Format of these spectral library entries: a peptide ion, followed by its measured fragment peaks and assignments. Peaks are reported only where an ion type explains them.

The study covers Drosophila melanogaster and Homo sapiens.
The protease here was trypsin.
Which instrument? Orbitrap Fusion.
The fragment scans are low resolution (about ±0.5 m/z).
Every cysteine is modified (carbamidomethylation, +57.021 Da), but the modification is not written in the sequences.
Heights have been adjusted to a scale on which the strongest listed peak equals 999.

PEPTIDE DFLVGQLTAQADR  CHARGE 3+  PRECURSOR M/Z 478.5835
120.04 | 412 F immonium
157.03 | 90 y_1-H2O
175.09 | 419 y_1
235.05 | 999 a_2
263.03 | 448 b_2
290.14 | 64 y_2
331.17 | 85 y_6(2+) or b_6(2+)
344.05 | 73 y_3-NH3
361.09 | 176 y_3
376.10 | 265 b_3
377.03 | 61 b_3 iso1
442.76 | 74 y_8-H2O(2+)
471.18 | 93 y_4-H2O or y_9-H2O(2+)
472.15 | 113 y_4-NH3
475.10 | 81 b_4
489.15 | 362 y_4
560.12 | 482 y_5
561.07 | 163 y_5 iso1
661.16 | 528 y_6
662.12 | 159 y_6 iso1
774.24 | 212 y_7
775.13 | 71 y_7 iso1
959.33 | 146 y_9
960.30 | 64 y_9 iso1
Confidence in the match: 99%